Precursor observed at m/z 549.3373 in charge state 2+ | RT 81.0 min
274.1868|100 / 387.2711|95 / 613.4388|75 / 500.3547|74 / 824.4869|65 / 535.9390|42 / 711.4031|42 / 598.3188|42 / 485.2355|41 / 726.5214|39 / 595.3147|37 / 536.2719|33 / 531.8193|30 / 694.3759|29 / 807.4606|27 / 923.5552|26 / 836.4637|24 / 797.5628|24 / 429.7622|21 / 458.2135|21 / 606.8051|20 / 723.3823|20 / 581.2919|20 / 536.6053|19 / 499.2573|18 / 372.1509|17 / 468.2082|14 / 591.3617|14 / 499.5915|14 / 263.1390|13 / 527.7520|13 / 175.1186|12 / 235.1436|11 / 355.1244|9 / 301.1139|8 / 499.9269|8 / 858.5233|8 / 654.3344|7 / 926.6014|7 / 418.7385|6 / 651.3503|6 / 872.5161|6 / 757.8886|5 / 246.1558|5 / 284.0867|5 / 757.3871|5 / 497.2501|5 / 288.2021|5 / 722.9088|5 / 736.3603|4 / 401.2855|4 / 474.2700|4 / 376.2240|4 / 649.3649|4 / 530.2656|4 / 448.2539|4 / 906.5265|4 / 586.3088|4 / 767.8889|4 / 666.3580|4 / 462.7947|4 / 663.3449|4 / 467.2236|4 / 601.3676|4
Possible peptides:
  GNEALLILVR: very strong, 99%
Intensity explained: 62%
Bond coverage: 8 of 9
Labelled peaks:
274.1868|100 = y2 / 387.2711|95 = y3 / 613.4388|75 = y5 / 500.3547|74 = y4 / 824.4869|65 = b8 / 535.9390|42 = ? / 711.4031|42 = b7 / 598.3188|42 = b6 / 485.2355|41 = b5 / 726.5214|39 = y6 / 595.3147|37 = ? / 536.2719|33 = ? / 531.8193|30 = ? / 694.3759|29 = b7-NH3 / 807.4606|27 = b8-NH3 / 923.5552|26 = b9 / 836.4637|24 = ? / 797.5628|24 = y7 / 429.7622|21 = ? / 458.2135|21 = ? / 606.8051|20 = ? / 723.3823|20 = ? / 581.2919|20 = b6-NH3 / 536.6053|19 = ? / 499.2573|18 = ? / 372.1509|17 = b4 / 468.2082|14 = b5-NH3 / 591.3617|14 = ? / 499.5915|14 = ? / 263.1390|13 = ? / 527.7520|13 = ? / 175.1186|12 = y1 / 235.1436|11 = ? / 355.1244|9 = b4-NH3 / 301.1139|8 = b3 / 499.9269|8 = ? / 858.5233|8 = ? / 654.3344|7 = ? / 926.6014|7 = y8 / 418.7385|6 = ? / 651.3503|6 = ? / 872.5161|6 = ? / 757.8886|5 = ? / 246.1558|5 = ? / 284.0867|5 = b3-NH3 / 757.3871|5 = ? / 497.2501|5 = ? / 288.2021|5 = ? / 722.9088|5 = ? / 736.3603|4 = ? / 401.2855|4 = ? / 474.2700|4 = ? / 376.2240|4 = ? / 649.3649|4 = ? / 530.2656|4 = ? / 448.2539|4 = ? / 906.5265|4 = b9-NH3 / 586.3088|4 = ? / 767.8889|4 = ? / 666.3580|4 = ? / 462.7947|4 = ? / 663.3449|4 = ? / 467.2236|4 = b5-H2O / 601.3676|4 = ?

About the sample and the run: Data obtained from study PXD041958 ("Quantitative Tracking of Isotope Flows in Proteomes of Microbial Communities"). Experimental condition: organism: acid mine drainage microbial community; material: biofilm; time: time point 0; setting: laboratory bioreactor, 40 °C, aerobic. Peptides were produced with trypsin as the protease. The spectra come from LTQ Orbitrap Velos, and fragmentation was by CID.